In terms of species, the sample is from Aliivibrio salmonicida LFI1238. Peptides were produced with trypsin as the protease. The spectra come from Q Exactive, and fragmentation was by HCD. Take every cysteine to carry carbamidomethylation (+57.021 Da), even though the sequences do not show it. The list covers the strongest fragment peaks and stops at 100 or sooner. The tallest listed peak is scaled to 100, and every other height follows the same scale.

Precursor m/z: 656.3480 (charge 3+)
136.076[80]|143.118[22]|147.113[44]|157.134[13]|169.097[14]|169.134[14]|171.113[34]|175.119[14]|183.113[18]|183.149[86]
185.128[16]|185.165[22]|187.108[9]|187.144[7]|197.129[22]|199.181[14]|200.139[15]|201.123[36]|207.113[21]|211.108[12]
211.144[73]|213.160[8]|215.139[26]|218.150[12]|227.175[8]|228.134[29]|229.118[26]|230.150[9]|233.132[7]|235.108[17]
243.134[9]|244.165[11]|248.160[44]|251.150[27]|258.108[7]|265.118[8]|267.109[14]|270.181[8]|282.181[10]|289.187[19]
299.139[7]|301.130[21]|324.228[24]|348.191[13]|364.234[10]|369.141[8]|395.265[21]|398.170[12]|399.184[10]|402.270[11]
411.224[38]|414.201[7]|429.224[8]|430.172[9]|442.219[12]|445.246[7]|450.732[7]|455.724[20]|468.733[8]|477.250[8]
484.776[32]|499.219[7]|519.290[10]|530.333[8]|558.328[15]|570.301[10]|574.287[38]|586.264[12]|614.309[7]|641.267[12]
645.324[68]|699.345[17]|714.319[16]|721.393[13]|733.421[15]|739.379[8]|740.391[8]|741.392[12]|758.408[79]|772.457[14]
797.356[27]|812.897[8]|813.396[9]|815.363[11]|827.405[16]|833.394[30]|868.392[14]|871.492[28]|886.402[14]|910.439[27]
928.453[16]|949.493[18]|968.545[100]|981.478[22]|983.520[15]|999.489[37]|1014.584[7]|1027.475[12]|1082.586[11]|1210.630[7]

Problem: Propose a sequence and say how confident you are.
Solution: {"LGVYHEQTAPLIAYYTK": "99%"}

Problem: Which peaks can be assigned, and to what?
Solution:
* 136.076 = Y immonium
* 143.118 = a2
* 147.113 = y1
* 157.134 = internal-IA-CO
* 169.097 = internal-AP
* 171.113 = b2
* 183.149 = internal-PL-CO
* 185.128 = internal-IA
* 199.181 = internal-LI-CO
* 211.144 = internal-PL
* 227.175 = internal-LI
* 230.150 = y2-H2O
* 248.160 = y2
* 258.108 = internal-EQ
* 265.118 = internal-YT
* 267.109 = internal-HE
* 270.181 = b3
* 282.181 = internal-APL
* 301.130 = internal-YH
* 324.228 = internal-PLI
* 348.191 = internal-IAY
* 395.265 = internal-APLI
* 398.170 = internal-AYY
* 411.224 = y3
* 430.172 = internal-YHE
* 455.724 = b8-H2O 2+
* 484.776 = y8 2+
* 499.219 = internal-AYYT
* 558.328 = internal-PLIAY
* 570.301 = b5
* 574.287 = y4
* 645.324 = y5
* 699.345 = b6
* 721.393 = internal-PLIAYY
* 740.391 = y6-H2O
* 758.408 = y6
* 827.405 = b7
* 871.492 = y7
* 910.439 = b8-H2O
* 928.453 = b8
* 968.545 = y8
* 981.478 = b9-H2O
* 999.489 = b9
Further peaks fit a co-eluting peptide: YANNNM(ox)TELEEQLIAAK (3+), giving y2 218.150, b2 235.108, y3 289.187, y4 402.270, y7 772.457, y9 1014.584